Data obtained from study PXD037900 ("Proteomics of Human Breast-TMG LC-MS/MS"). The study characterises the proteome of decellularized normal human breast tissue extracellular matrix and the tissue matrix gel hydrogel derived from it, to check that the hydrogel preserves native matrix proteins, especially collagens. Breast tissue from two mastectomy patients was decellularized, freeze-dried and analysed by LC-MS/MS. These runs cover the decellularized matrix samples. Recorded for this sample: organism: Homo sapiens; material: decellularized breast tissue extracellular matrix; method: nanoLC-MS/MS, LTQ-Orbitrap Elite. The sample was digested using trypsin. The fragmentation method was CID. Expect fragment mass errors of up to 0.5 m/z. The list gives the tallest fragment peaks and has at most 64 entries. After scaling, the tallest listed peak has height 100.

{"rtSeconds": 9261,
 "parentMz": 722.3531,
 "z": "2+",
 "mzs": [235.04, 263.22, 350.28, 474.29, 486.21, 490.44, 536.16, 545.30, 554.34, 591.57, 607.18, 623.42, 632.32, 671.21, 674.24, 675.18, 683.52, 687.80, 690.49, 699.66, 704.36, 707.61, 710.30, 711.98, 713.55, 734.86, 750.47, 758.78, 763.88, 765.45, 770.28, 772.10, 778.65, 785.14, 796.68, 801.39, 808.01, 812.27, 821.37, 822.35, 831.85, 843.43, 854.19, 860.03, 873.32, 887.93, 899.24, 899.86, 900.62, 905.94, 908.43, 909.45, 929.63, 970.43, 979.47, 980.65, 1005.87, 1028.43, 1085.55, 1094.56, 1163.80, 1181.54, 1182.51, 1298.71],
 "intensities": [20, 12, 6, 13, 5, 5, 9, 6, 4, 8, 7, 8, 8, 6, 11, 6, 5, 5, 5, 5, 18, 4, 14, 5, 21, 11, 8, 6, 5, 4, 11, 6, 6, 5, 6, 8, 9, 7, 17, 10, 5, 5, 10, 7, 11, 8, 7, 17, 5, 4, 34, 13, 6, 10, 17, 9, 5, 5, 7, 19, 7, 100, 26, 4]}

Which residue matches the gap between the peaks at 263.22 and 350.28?
It works out to 87.06, which fits serine (S) (residue mass 87.03).

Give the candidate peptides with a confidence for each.
YVSDASFEADVLK
Conf.: high, 99%

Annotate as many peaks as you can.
[(235.04, "a2"), (263.22, "b2"), (350.28, "b3"), (474.29, "y4"), (490.44, "y9²⁺"), (536.16, "b5"), (545.30, "y5"), (674.24, "y6"), (675.18, "y6+i"), (713.55, "prec-H2O²⁺"), (770.28, "b7"), (821.37, "y7"), (822.35, "y7+i"), (899.24, "b8"), (908.43, "y8"), (909.45, "y8+i"), (970.43, "b9"), (979.47, "y9"), (980.65, "y9+i"), (1085.55, "b10"), (1094.56, "y10"), (1181.54, "y11"), (1182.51, "y11+i")]

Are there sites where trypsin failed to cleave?
No.

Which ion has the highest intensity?
The ion y11 accounts for m/z 1181.54: the last 11 residues (SDASFEADVLK), charge 1+.

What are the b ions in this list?
b2, b3, b5, b7, b8, b9 and b10.

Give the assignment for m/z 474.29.
The ion at m/z 474.29 is y4, corresponding to the last 4 residues (DVLK), charge 1+.